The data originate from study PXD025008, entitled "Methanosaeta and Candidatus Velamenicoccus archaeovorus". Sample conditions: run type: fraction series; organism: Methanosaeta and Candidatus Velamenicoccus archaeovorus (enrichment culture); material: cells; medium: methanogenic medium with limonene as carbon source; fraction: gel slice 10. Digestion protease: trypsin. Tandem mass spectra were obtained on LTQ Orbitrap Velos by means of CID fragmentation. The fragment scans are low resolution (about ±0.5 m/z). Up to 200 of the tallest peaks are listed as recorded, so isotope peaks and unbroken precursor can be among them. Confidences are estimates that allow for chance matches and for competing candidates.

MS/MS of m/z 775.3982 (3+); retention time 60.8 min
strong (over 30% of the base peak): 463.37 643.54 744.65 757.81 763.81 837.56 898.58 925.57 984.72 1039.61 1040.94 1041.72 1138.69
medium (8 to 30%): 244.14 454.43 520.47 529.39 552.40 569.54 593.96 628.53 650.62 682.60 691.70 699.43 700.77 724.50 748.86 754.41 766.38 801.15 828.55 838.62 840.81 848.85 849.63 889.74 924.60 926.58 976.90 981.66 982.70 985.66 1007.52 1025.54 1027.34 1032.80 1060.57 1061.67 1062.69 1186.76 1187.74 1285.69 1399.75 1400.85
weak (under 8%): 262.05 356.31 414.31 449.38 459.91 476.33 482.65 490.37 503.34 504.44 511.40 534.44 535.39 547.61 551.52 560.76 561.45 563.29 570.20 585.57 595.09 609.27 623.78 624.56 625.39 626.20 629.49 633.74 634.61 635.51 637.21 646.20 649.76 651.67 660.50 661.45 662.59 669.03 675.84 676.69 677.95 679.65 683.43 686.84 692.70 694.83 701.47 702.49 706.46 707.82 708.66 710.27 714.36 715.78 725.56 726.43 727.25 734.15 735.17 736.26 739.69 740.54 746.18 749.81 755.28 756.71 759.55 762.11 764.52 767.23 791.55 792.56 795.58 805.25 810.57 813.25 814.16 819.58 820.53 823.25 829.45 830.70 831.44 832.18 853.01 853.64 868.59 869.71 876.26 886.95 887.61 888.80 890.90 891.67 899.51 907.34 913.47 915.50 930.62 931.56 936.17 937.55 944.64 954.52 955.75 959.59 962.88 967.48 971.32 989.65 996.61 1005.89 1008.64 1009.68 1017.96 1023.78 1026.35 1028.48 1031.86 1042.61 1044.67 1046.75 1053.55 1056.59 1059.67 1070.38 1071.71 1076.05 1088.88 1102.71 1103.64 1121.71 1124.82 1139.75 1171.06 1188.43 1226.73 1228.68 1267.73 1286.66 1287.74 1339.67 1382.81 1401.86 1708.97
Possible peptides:
1. ALGNPVGDISTLM[Oxidation]NPEAVDGIPK [almost certain]
Monoisotopic mass: 2323.1730 Da | Error: -0.1 ppm | Matched intensity: 47% | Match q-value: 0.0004 | Stretches of unproven order: A1-N4, P5-V6, G7-D8, P22-K23
Assigned peaks: 244.14 y2; 414.31 y4; 529.39 y5; 628.53 y6; 699.43 y7; 828.55 y8; 925.57 y9; 463.37 y9++; 1039.61 y10; 520.47 y10++; 1186.76 y11; 593.96 y11++; 650.62 y12++; 744.65 y14++; 801.15 y15++; 356.31 b4; 552.40 b6; 724.50 b8; 837.56 b9; 924.60 b10; 1025.54 b11; 1138.69 b12; 1285.69 b13; 643.54 b13++; 1399.75 b14; 748.86 b15++; 848.85 b17++; 898.58 b18++; 984.72 b20++; 1040.94 b21++; 1061.67 y21-H2O++; 706.46 b8-H2O; 889.74 b18-H2O++; 700.77 b14++ or y13++; 629.49 y6 iso1; 725.56 b8 iso1; 829.45 y8 iso1; 838.62 b9 iso1; 926.58 y9 iso1; 1026.35 b11 iso1; 1139.75 b12 iso1; 1187.74 y11 iso1; 1286.66 b13 iso1